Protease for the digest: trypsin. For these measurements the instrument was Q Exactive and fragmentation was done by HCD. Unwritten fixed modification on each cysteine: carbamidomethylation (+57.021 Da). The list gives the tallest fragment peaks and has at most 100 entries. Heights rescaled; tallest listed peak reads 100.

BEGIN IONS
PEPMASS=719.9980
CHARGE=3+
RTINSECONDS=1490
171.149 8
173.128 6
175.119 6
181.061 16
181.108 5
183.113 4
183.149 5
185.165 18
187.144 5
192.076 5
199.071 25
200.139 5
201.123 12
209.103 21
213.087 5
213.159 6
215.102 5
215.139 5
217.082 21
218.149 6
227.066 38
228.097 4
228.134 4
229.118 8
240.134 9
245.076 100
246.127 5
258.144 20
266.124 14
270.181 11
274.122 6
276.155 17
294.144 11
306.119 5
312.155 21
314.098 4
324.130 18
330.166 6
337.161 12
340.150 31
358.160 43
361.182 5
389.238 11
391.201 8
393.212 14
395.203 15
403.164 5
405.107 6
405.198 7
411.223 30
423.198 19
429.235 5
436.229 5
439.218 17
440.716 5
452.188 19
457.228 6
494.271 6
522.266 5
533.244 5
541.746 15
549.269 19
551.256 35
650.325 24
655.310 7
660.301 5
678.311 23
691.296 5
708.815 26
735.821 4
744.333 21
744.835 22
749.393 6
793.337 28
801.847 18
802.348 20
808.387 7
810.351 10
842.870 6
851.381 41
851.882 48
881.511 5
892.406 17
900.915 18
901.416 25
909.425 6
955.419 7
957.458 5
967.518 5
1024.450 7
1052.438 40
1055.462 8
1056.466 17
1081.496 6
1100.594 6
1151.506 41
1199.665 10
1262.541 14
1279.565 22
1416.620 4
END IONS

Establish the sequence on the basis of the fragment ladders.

In neutral form, the 3+ precursor at m/z 719.9980 has a mass of 2156.972 Da.

y-ion series, C-terminus onward, starting at 19.018 (water plus a proton):
y2 276.155: +257.137 = a mass that would fit E + K, or R + T
y3 389.238: +113.083 = L/I
y4 549.269: +160.031 = C(+57.02)
y5 678.311: +129.042 = E
y6 793.337: +115.026 = D
y7 892.406: +99.069 = V
y8 1052.438: +160.032 = C(+57.02)
y9 1151.506: +99.068 = V
y10 1279.565: +128.059 = Q
y11 1416.620: +137.055 = H
Last y ion to whole peptide (MH+): 741.36 = a stretch that the mass alone does not identify

b series, read from the N-terminus, starting from a proton (1.007):
b2 245.076: +244.069 = a mass that would fit D + E, or M(+15.99) + P
b3 358.160: +113.084 = L/I
b4 457.228: +99.068 = V

Given the precursor mass, the b ion at 457.228 and the y ion at 1416.620 break bonds that are 285.14 apart: a mass that would fit E + R, or V + W

So far the sequence reads <gap 244.069>LV<gap 285.14>HQVCVDECL<gap 257.137>, with masses in place of the unread parts. I and L are not distinguished.

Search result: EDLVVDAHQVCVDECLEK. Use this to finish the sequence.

244.069 Da is ED, whose residues add up to 244.070.
285.14 Da is VDA, whose residues add up to 285.132.
257.137 Da is EK, whose residues add up to 257.138.
The peptide's calculated mass is 2156.972 Da.

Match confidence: confident
Peaks accounted for: 181.108 (int(AH-CO)); 185.165 (int(LV-CO)); 200.139 (int(QV-CO)); 201.123 (int(DL-CO)); 209.103 (int(AH)); 213.159 (int(LV)); 215.102 (int(VD)); 217.082 (a2+); 227.066 (b2-H2O+); 228.134 (int(QV)); 229.118 (int(DL)); 245.076 (b2+); 246.127 (int(CL-CO)); 258.144 (y2-H2O+); 266.124 (int(HQ)); 274.122 (int(CL)); 276.155 (y2+); 324.130 (int(DAH)); 330.166 (a3+); 337.161 (int(AHQ)); 340.150 (b3-H2O+); 358.160 (b3+); 389.238 (y3+); 403.164 (int(ECL)); 405.107 (int(DEC)); 423.198 (int(VDAH)); 429.235 (a4+); 436.229 (int(AHQV)); 439.218 (b4-H2O+); 452.188 (int(DAHQ)); 457.228 (b4+); 549.269 (y4+); 660.301 (y5-H2O+); 678.311 (y5+); 708.815 (y11++); 735.821 (y12-NH3++); 744.333 (y12++); 744.835 (y12++ isotope); 793.337 (y6+); 801.847 (y13++); 802.348 (y13++ isotope); 842.870 (y14-NH3++); 851.381 (y14++); 851.882 (y14++ isotope); 892.406 (y7+); 900.915 (y15++); 901.416 (y15++ isotope); 957.458 (y16++); 1052.438 (y8+); 1151.506 (y9+); 1262.541 (y10-NH3+); 1279.565 (y10+); 1416.620 (y11+)